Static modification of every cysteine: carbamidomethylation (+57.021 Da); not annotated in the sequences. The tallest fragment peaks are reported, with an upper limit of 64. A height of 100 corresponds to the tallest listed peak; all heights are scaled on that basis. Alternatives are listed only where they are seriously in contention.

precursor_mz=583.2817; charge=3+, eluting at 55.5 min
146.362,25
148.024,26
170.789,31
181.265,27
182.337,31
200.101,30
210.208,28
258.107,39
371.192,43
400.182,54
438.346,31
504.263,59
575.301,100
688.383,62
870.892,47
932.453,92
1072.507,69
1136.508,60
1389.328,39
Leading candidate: AAGAELVGM[+15.9949]EDLADQ[+0.9840]IK
Confidence in the match: 0.85
PTMs: oxidation on M9 and deamidation on Q15
Elemental formula: C73H122N18O29S
Theoretical neutral mass: 1746.8346 Da
Share of listed intensity explained: 68%
Bond coverage: 7 of 16
Order not fixed by the main ion series: A1-G3, A4-E5, L6-V7, G8-M9, E10-D11, D14-K17
Fragment ions:
  575.301 y5
  932.453 y8
  1072.507 y10-CH4SO
  688.383 y6
  1136.508 y10
  504.263 y4
  400.182 b5
  371.192 internal GAEL
  258.107 internal GAE
  200.101 b3

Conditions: Proteolysis: trypsin. Data were collected with HCD fragmentation on Orbitrap Fusion Lumos.